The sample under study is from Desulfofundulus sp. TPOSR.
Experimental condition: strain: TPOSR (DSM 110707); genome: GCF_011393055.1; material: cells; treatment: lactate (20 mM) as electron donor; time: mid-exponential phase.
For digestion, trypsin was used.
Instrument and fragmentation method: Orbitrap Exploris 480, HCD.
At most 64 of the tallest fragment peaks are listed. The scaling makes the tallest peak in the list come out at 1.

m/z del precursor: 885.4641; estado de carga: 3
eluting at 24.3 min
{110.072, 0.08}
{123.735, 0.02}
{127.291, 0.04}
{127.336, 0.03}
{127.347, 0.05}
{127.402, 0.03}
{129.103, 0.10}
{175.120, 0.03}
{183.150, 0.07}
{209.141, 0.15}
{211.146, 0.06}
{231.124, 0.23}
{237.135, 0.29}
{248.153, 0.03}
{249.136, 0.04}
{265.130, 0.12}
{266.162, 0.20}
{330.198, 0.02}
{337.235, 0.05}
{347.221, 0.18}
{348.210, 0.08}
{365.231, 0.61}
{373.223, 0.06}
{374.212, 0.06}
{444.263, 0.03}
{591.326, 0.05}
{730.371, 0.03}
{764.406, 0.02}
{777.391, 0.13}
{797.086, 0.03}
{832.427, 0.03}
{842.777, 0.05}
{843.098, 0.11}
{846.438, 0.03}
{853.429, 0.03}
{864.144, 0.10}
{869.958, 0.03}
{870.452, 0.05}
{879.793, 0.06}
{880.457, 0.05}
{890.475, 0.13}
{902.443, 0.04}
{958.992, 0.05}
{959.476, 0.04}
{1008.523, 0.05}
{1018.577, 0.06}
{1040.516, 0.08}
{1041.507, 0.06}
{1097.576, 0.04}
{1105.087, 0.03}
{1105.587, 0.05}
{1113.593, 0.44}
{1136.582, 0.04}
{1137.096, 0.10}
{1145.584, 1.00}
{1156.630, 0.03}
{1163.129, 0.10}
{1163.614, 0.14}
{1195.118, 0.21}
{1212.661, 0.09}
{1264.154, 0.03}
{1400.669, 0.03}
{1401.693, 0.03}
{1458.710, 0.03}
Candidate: KHVPIYITEDM[Oxidation]VGHKLGEFAPTR, confident, 99%
Modified residues: oxidation on M11
Theoretical neutral mass: 2653.3686 Da
Mass error: +0.7 ppm
Share of listed intensity explained: 69%
Bond coverage: 13 of 22
Protein match: Small ribosomal subunit protein uS19 (rpsS, A0A1M6G877)
Observed mass: 2653.370 Da
Order taken from the database: K1-H2, P4-I5, T8-V12, G13-H14, G17-E18, P21-T22
Fragment annotation:
mz,ion
110.072,imm H
175.120,y1
183.150,int. PI-CO
209.141,int. HV-CO
211.146,int. PI
237.135,int. HV
248.153,b2-H2O
249.136,b2-NH3
266.162,b2
337.235,a3
347.221,b3-H2O
365.231,b3
373.223,y3
374.212,int. PIY
444.263,y4
591.326,y5
777.391,y7
797.086,y21 3+
879.793,parent-NH3 3+
890.475,y8
902.443,y16 2+
958.992,y17 2+
1008.523,y18-CH4SO 2+
1018.577,y9
1040.516,y18 2+
1113.593,y20-CH4SO 2+
1136.582,y20-H2O 2+
1145.584,y20 2+
1195.118,y21 2+
1212.661,y11